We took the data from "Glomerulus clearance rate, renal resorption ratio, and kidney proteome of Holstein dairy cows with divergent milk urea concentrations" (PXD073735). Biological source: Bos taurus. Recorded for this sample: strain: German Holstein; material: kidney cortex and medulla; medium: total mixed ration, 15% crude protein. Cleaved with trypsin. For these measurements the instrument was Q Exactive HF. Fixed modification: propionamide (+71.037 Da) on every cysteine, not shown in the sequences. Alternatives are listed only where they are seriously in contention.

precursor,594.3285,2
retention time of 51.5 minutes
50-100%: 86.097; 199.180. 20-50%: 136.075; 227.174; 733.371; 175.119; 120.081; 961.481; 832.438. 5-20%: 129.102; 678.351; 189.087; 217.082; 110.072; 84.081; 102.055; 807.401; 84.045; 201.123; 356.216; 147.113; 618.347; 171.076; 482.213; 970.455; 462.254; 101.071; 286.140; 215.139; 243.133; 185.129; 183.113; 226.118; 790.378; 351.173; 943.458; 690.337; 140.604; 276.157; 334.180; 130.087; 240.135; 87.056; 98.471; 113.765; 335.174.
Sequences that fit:
#1 LLEVN[Deamidated]GVSVEK, probability 0.99
PTMs: deamidation on N5
Precursor error: -1.7 ppm
Explained intensity: 56%
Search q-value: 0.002
Marked peaks: 147.113 [y1], 276.157 [y2], 462.254 [y4], 618.347 [y6], 733.371 [y7], 832.438 [y8], 961.481 [y9], 227.174 [b2], 356.216 [b3], 129.102 [y1-H2O], 130.087 [y1-NH3], 943.458 [y9-H2O], 199.180 [a2], 215.139 [internal LE-CO], 243.133 [internal LE], 84.045 [E-H2O immonium], 84.081 [K-NH3 immonium], 86.097 [L/I immonium], 102.055 [E immonium]